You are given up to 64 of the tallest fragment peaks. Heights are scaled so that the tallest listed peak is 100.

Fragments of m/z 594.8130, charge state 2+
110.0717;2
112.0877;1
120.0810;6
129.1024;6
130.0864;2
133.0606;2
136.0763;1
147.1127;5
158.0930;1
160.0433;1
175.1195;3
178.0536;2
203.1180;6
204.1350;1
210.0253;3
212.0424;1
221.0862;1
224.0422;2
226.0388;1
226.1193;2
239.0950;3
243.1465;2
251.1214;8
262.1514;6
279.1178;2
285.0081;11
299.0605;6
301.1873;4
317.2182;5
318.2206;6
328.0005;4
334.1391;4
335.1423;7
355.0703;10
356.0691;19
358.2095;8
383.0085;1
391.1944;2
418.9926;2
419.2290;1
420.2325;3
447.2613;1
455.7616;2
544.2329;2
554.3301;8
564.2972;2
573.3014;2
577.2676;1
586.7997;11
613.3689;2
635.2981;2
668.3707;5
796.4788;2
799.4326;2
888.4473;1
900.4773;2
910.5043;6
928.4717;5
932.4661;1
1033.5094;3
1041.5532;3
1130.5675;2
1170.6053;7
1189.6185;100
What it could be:
1) FMNKNPVGPGK 99%
Formula: C53H85N15O14S
Theoretical neutral mass: 1187.6121 Da
Share of listed intensity explained: 21%
Backbone bonds with an ion: 9 of 10
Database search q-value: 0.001
Protein's organism: Mus musculus
Precursor neutral mass: 1187.611 Da
Residues whose order the peaks leave open: P6-V7
Explained peaks:
110.0717;2 [?]
112.0877;1 [?]
120.0810;6 [F immonium]
129.1024;6 [y1-H2O]
130.0864;2 [y1-NH3]
133.0606;2 [?]
136.0763;1 [?]
147.1127;5 [y1]
158.0930;1 [?]
160.0433;1 [?]
175.1195;3 [?]
178.0536;2 [?]
203.1180;6 [?]
204.1350;1 [y2]
210.0253;3 [?]
212.0424;1 [?]
221.0862;1 [?]
224.0422;2 [?]
226.0388;1 [?]
226.1193;2 [?]
239.0950;3 [?]
243.1465;2 [?]
251.1214;8 [a2]
262.1514;6 [?]
279.1178;2 [b2]
285.0081;11 [?]
299.0605;6 [?]
301.1873;4 [y3]
317.2182;5 [?]
318.2206;6 [?]
328.0005;4 [?]
334.1391;4 [?]
335.1423;7 [?]
355.0703;10 [?]
356.0691;19 [?]
358.2095;8 [y4]
383.0085;1 [?]
391.1944;2 [?]
418.9926;2 [?]
419.2290;1 [?]
420.2325;3 [?]
447.2613;1 [?]
455.7616;2 [y9 2+]
544.2329;2 [?]
554.3301;8 [y6]
564.2972;2 [?]
573.3014;2 [?]
577.2676;1 [?]
586.7997;11 [?]
613.3689;2 [?]
635.2981;2 [b5]
668.3707;5 [y7]
796.4788;2 [y8]
799.4326;2 [?]
888.4473;1 [b8]
900.4773;2 [?]
910.5043;6 [y9]
928.4717;5 [?]
932.4661;1 [?]
1033.5094;3 [?]
1041.5532;3 [y10]
1130.5675;2 [?]
1170.6053;7 [?]
1189.6185;100 [?]

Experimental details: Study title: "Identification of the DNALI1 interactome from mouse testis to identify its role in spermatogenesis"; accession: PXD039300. organism=Mus musculus. Sample conditions: material: testis; genotype: Dnali1 knockout; treatment: anti-DNALI1 immunoprecipitation; extract: anti-DNALI1 immunoprecipitate; method: Orbitrap Fusion HCD DDA. Protease for the digest: trypsin. Fragments with a clear isotope pattern were recalculated as singly charged ions.